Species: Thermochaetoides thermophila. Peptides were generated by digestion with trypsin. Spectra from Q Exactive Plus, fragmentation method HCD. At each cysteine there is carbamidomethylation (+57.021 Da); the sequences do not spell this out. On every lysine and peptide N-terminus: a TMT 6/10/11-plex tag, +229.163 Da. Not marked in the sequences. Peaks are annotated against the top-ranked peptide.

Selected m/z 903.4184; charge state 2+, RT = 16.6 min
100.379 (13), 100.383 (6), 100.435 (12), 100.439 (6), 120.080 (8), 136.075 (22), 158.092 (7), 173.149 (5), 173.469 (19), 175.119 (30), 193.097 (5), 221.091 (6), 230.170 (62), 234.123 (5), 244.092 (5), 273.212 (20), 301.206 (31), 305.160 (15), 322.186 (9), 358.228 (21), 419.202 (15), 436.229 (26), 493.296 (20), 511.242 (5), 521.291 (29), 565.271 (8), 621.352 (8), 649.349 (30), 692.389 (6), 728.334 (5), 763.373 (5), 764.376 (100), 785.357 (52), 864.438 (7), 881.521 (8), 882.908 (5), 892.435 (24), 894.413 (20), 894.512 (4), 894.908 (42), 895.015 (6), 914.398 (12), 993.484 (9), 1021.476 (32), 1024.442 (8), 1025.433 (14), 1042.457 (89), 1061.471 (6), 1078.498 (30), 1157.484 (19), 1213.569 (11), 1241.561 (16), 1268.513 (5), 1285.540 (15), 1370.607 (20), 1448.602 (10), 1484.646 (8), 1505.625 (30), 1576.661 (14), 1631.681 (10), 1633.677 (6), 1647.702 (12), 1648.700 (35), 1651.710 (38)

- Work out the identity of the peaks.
  y1 +R	175.119
y2 +F	322.186
y3 +N	436.229
y4 +E	565.271
y5 +Y	728.334
y6 +G	785.357
y7 +E	914.398
y8 +Q	1042.457
y9 +D	1157.484
y10 +Q	1285.540
y11 +Y	1448.602
y12 +G	1505.625
b1 +A	301.206
b2 +G	358.228
b3 +Y	521.291
b4 +Q	649.349
b5 +D	764.376
b6 +Q	892.435
b7 +E	1021.476
b8 +G	1078.498
b9 +Y	1241.561
b10 +E	1370.607
b11 +N	1484.646
y1-NH3	158.092
y2-NH3	305.160
y3-NH3	419.202
y8-H2O	1024.442
y8-NH3	1025.433
y10-NH3	1268.513
b8-NH3	1061.471
a1	273.212
a3	493.296
a4	621.352
a6	864.438
a7	993.484
a9	1213.569
parent-H2O(2+)	894.413
parent-NH3(2+)	894.908
int(GY-CO)	193.097
int(GY)	221.091
int(QD)	244.092
imm F	120.080
imm Y	136.075
intact tag	230.170

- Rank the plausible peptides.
  AGYQDQEGYENFR - secure, 99%

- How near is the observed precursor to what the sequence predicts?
  Theory gives m/z 903.4182; the error is then +0.2 ppm.

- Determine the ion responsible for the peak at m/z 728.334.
  The ion y5 accounts for m/z 728.334: the last 5 residues (YENFR), charge 1+.

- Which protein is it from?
  Protein transport protein SEC23 (CTHT_0066370, G0SGH7, Chaetomium thermophilum), residues 674 to 686.